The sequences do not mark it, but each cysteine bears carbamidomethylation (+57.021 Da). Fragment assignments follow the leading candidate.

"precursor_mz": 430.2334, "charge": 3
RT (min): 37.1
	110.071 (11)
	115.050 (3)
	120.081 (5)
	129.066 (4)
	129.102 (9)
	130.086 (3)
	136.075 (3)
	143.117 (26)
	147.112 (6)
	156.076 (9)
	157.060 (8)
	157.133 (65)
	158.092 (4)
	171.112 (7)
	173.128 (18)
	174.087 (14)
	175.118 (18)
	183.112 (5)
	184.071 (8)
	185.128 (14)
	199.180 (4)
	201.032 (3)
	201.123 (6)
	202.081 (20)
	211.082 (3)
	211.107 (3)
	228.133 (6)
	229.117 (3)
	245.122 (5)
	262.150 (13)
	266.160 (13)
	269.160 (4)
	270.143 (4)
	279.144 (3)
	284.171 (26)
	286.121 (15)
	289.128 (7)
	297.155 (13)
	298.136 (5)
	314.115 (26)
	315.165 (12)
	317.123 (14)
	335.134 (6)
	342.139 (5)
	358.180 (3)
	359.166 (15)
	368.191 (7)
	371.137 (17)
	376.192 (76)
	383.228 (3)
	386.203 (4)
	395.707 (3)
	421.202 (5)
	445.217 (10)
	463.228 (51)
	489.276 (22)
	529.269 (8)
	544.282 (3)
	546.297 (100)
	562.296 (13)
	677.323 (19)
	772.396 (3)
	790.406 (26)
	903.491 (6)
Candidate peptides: no peptide assigned

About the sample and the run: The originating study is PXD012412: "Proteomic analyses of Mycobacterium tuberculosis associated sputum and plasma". Species in the dataset: Mycobacterium tuberculosis and Homo sapiens. The sample: extract: FASP tryptic digest. Digestion enzyme: trypsin. Note that the data were acquired on Q Exactive with HCD fragmentation.